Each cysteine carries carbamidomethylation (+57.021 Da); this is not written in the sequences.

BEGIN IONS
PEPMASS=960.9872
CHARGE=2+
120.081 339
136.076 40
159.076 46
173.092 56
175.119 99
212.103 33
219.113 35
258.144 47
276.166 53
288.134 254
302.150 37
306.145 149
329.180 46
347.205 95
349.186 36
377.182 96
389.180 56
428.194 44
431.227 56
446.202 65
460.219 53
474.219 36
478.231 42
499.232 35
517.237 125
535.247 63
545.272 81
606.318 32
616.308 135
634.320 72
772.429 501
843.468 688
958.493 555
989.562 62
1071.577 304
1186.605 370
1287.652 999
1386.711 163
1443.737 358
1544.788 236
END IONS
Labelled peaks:
120.081 → imm. F
159.076 → b2
173.092 → AT internal
175.119 → y1
219.113 → FA internal
258.144 → TGV internal
276.166 → y2
288.134 → b3-18
306.145 → b3
329.180 → TNL internal
347.205 → y3
349.186 → a4
377.182 → b4
460.219 → b5-18
478.231 → b5
517.237 → b6-18
535.247 → b6
616.308 → b7-18
634.320 → b7
772.429 → y7
843.468 → y8
958.493 → y9
1071.577 → y10
1186.605 → y11
1287.652 → y12
1386.711 → y13
1443.737 → y14
1544.788 → y15
Suggested sequence: ASFATGVTDIDAPTNLATR, firm
Mods: none; Formula: C82H133N23O30; Precursor mass error: +0.5 ppm; Explained intensity: 91%; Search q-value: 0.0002; Protein match: Tenascin N (tnn, F1QSR3); Protein positions: 425-443; Neutral mass: 1919.960 Da; Order taken from the database: A1-S2, P13-L16

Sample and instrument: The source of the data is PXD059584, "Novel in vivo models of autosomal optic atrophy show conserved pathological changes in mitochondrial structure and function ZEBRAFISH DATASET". organism=Danio rerio. Enzymatic digestion was performed using trypsin. Tandem mass spectra were obtained on Q Exactive. Peaks come from MaxQuant's processed lists, in which most multiply charged fragments are given as 1+.